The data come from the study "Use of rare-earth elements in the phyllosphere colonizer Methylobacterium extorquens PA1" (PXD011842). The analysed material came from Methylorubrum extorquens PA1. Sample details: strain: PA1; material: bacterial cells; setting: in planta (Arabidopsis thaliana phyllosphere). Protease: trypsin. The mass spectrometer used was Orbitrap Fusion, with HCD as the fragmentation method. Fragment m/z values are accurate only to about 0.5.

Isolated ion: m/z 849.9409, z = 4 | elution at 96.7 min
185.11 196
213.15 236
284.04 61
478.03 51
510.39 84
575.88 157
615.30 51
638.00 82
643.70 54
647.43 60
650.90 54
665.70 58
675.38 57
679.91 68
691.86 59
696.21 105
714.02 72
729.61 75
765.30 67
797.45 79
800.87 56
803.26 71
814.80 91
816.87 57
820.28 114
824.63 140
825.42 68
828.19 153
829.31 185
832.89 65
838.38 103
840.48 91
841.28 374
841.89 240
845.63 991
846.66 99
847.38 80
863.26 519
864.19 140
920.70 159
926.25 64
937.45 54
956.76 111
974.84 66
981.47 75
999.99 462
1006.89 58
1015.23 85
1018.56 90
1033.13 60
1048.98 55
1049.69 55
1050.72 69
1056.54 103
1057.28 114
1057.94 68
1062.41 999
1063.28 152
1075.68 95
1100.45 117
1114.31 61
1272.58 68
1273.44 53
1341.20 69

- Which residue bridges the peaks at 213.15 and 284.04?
  Taking the difference yields 70.89, in agreement with alanine (A), residue mass 71.04.

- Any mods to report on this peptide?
  No modifications to list.

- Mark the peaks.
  {"y13++": 814.80, "y14++ +P": 863.26, "y15++ +D": 920.70, "y16+++ +A": 638.00, "y17++ +S": 999.99, "y18++ +V": 1048.98, "y26+++": 1015.23, "y28+++ +AA": 1062.41, "b2 +VL": 213.15, "b3 +A": 284.04, "b12++": 650.90, "b23+++": 838.38, "b16-H2O++": 828.19, "a2": 185.11, "precursor-H2O++++": 845.63}

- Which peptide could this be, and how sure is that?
  VLAATFNHDTTEVSADPVHLMYVLEQAIRR
Conf.: confident, 99%

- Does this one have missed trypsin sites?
  Cleavage was missed after R29, for a total of 1.

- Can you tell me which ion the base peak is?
  The peak at m/z 1062.41 is assigned to y28+++, which represents the last 28 residues (AATFNHDTTEVSADPVHLMYVLEQAIRR), charge 3+.